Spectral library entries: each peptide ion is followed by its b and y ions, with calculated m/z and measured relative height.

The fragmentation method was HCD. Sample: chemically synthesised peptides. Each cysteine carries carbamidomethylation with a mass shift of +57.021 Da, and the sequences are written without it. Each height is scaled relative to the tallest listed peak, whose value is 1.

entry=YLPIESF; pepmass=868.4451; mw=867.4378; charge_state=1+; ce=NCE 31
# peak_mz,RA,ion
166.086,0.30,y1
277.155,0.33,b2
374.207,0.27,b3
382.161,0.24,y3
592.298,1.00,y5

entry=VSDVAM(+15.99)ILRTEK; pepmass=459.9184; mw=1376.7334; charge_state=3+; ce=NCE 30
# peak_mz,RA,ion
147.113,0.31,y1
187.108,0.39,b2
276.155,0.04,y2
302.135,0.23,b3
377.203,0.07,y3
453.758,0.10,y7^2
472.240,0.02,b5
489.276,0.40,y8^2
533.304,0.15,y4
538.810,0.30,y9^2
596.324,0.50,y10^2
639.840,1.00,y11^2
646.388,0.19,y5
759.472,0.21,y6
906.508,0.13,y7
977.545,0.13,y8

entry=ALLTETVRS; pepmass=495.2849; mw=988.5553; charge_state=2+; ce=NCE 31
# peak_mz,RA,ion
185.128,0.55,b2
262.151,0.04,y2
298.213,0.09,b3
346.682,0.02,y6^2
361.219,0.04,y3
399.260,0.04,b4
403.224,0.04,y7^2
462.267,0.22,y4
591.310,0.42,y5
692.357,1.00,y6
805.441,0.76,y7
918.525,0.02,y8

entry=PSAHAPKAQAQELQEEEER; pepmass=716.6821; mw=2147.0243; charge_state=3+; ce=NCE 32
# peak_mz,RA,ion
175.119,0.26,y1
185.092,0.16,b2
256.129,0.13,b3
304.162,0.35,y2
345.190,0.05,b7^2
380.709,0.07,b8^2
393.188,0.46,b4
410.178,0.05,y6^2
433.204,0.23,y3
444.738,0.18,b9^2
464.225,0.99,b5
480.257,0.30,b10^2
544.286,0.31,b11^2
561.278,0.04,b6
562.247,0.39,y4
608.807,0.48,b12^2
630.789,0.02,y10^2
665.349,0.41,b13^2
689.373,0.06,b7
691.289,0.79,y5
729.378,0.15,b14^2
760.410,0.09,b8
793.900,0.09,b15^2
794.384,0.15,y13^2
819.348,1.00,y6
842.910,0.75,y14^2
858.421,0.05,b16^2
878.429,0.54,y15^2
888.469,0.12,b9
922.942,0.05,b17^2
932.432,0.85,y7
946.958,0.24,y16^2
959.506,0.12,b10
982.477,0.13,y17^2
987.464,0.02,b18^2
1025.993,0.13,y18^2
1061.475,0.63,y8
1087.564,0.02,b11
1189.533,0.30,y9
1216.607,0.06,b12
1260.570,0.25,y10
1388.629,0.05,y11
1459.666,0.06,y12
1684.814,0.02,y14

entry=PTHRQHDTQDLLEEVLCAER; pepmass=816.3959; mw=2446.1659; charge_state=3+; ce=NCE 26
# peak_mz,RA,ion
436.710,0.20,b7^2
487.234,0.10,b8^2
535.229,0.30,y4
551.263,0.20,b9^2
608.776,1.00,b10^2
648.313,0.40,y5
665.318,0.90,b11^2
721.860,0.90,b12^2
747.382,0.30,y6
786.382,0.60,b13^2
788.388,0.10,y13^2
850.903,0.60,b14^2
876.424,0.40,y7
900.437,0.40,b15^2
956.979,0.20,b16^2
973.460,0.10,b8
1005.467,0.70,y8
1118.551,0.40,y9
1231.635,0.10,y10

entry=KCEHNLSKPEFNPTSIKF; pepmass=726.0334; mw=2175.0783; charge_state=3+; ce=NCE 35
# peak_mz,RA,ion
166.086,0.37,y1
289.133,0.11,b2
294.181,1.00,y2
335.142,0.21,b5^2
391.684,0.11,b6^2
418.175,0.11,b3
435.200,0.11,b7^2
494.297,0.05,y4
499.248,0.11,b8^2
555.234,0.37,b4
590.306,0.11,y10^2
612.296,0.05,b10^2
669.277,0.26,b5
685.830,0.11,b11^2
692.398,0.26,y6
742.851,0.26,b12^2
782.361,0.32,b6
806.441,0.05,y7
869.393,0.32,b7
885.417,0.11,b15^2
953.509,0.05,y8
997.488,0.21,b8
1179.604,0.16,y10

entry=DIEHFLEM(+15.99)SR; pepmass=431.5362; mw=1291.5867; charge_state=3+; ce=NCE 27
# peak_mz,RA,ion
175.119,0.10,y1
205.097,0.03,y3^2
229.118,0.27,b2
262.151,0.30,y2
409.186,0.64,y3
468.224,0.59,y7^2
495.220,0.20,b4
532.745,0.80,y8^2
538.229,0.89,y4
589.287,0.07,y9^2
642.288,0.30,b5
651.313,0.61,y5
755.372,0.12,b6
798.381,1.00,y6

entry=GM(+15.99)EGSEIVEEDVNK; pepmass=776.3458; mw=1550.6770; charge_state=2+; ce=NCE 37
# peak_mz,RA,ion
147.113,0.23,y1
205.064,0.88,b2
261.156,1.00,y2
334.107,0.29,b3
360.224,0.41,y3
391.128,0.07,b4
475.251,0.48,y4
478.160,0.03,b5
604.294,0.40,y5
607.203,0.05,b6
720.287,0.03,b7
733.336,0.58,y6
832.405,0.65,y7
945.489,0.27,y8
1074.531,0.14,y9
1161.563,0.09,y10
1218.585,0.19,y11
1347.627,0.09,y12

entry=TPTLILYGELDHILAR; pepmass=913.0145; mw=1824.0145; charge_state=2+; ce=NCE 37
# peak_mz,RA,ion
175.119,0.13,y1
199.108,0.34,b2
246.156,0.06,y2
300.155,0.26,b3
359.240,0.11,y3
413.239,0.38,b4
472.324,0.07,y4
512.283,0.01,y9^2
526.324,0.15,b5
593.814,0.03,y10^2
609.383,1.00,y5
639.408,0.04,b6
724.410,0.07,y6
837.494,0.10,y7
966.537,0.05,y8
1023.558,0.46,y9
1186.621,0.51,y10
1299.706,0.52,y11
1412.790,0.21,y12
1525.874,0.05,y13
1626.921,0.04,y14

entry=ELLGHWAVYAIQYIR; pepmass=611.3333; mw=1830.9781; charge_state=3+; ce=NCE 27
# peak_mz,RA,ion
175.119,0.11,y1
243.134,0.05,b2
288.203,0.08,y2
290.166,0.06,y4^2
346.708,0.17,y5^2
382.227,0.02,y6^2
451.266,0.45,y3
453.745,0.06,b8^2
463.758,0.08,y7^2
535.277,0.12,b9^2
570.795,0.07,b10^2
579.325,1.00,y4
692.409,0.61,y5
710.380,0.02,y11^2
736.378,0.03,b6
738.891,0.08,y12^2
763.446,0.47,y6
795.433,0.28,y13^2
807.415,0.16,b7
906.483,0.45,b8
926.509,0.35,y7
1025.578,0.02,y8
1069.547,0.11,b9
1140.584,0.27,b10
1253.668,0.03,b11